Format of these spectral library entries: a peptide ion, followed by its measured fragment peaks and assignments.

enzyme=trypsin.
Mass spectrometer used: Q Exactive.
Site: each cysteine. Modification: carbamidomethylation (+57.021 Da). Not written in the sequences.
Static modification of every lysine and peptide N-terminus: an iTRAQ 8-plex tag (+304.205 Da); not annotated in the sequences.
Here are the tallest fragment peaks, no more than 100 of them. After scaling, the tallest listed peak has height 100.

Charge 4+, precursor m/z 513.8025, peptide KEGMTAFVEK
[102.055, 3] = imm E,
[102.128, 3],
[103.054, 3],
[104.053, 6] = imm M,
[110.071, 6],
[129.102, 3],
[130.086, 1],
[136.075, 7],
[139.086, 3],
[141.093, 3],
[141.102, 4],
[142.039, 4],
[143.100, 7],
[145.099, 3],
[145.109, 4],
[147.108, 7],
[149.116, 4],
[153.108, 5],
[156.102, 1],
[157.096, 1],
[158.080, 1],
[159.091, 6],
[159.103, 1],
[161.110, 1],
[162.094, 4],
[163.110, 2],
[165.117, 3],
[166.102, 11],
[174.130, 6],
[175.119, 6],
[177.118, 1],
[187.126, 2],
[201.182, 13],
[203.184, 7],
[205.189, 5],
[215.120, 1],
[219.149, 3],
[219.192, 11],
[221.194, 5],
[223.200, 4],
[231.098, 4],
[233.130, 1],
[235.195, 2],
[240.094, 5],
[243.115, 13],
[249.211, 3],
[251.136, 11],
[258.145, 1],
[259.092, 10],
[261.099, 100],
[286.150, 3],
[305.208, 7] = whole tag,
[323.219, 1],
[350.157, 3],
[355.147, 5],
[369.254, 4] = b1++,
[418.293, 8],
[419.247, 2],
[433.266, 4],
[433.778, 6] = b2++,
[451.314, 23] = y1,
[462.286, 6] = b3++,
[517.360, 3],
[527.808, 4] = b4++,
[538.343, 1],
[546.349, 3],
[556.324, 3],
[562.347, 4] = y2-H2O,
[564.315, 2],
[569.326, 7] = b5-H2O++,
[577.831, 1],
[578.332, 8] = b5++,
[580.358, 11] = y2,
[591.837, 1],
[599.853, 3],
[604.845, 4] = b6-H2O++,
[613.850, 12] = b6++,
[635.317, 3],
[635.402, 3],
[636.327, 3],
[673.382, 3],
[677.387, 1],
[679.416, 1] = y3,
[687.377, 1] = b7++
Certainty: very strong, 99%